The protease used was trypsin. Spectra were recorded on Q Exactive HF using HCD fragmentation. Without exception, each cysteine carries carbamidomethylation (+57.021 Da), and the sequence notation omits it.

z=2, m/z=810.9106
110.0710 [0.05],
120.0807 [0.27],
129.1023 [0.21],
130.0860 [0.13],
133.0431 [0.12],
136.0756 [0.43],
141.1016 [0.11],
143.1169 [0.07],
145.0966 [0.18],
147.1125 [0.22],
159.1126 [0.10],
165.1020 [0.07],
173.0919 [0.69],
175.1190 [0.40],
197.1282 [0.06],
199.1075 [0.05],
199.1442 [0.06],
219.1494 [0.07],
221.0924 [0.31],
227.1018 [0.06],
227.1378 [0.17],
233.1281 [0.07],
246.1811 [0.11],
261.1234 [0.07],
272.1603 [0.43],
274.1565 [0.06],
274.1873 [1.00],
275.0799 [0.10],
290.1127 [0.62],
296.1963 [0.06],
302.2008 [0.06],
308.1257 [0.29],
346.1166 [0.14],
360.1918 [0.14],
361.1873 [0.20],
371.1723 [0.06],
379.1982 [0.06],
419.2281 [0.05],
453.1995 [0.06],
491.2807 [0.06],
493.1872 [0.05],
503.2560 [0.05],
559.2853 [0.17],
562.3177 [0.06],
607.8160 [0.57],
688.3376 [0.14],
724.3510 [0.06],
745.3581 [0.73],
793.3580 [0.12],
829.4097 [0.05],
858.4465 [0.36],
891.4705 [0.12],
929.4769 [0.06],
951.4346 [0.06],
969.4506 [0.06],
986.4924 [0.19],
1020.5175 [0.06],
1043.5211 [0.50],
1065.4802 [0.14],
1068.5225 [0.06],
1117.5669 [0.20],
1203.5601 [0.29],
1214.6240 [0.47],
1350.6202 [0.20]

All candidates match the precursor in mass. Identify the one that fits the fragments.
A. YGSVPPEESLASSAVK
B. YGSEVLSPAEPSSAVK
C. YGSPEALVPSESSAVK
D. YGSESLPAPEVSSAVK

Pick A, YGSVPPEESLASSAVK.

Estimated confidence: firm
Assigned peaks: {"147.11": "y1", "246.18": "y2", "491.28": "y5", "562.32": "y6", "891.47": "y9", "1020.52": "y10", "1117.57": "y11", "559.29": "y11^2+", "1214.62": "y12", "607.82": "y12^2+", "221.09": "b2", "308.13": "b3", "129.10": "y1-H2O", "130.09": "y1-NH3", "290.11": "b3-H2O", "272.16": "internal-SLA", "453.20": "internal-PPEE", "136.08": "Y immonium"}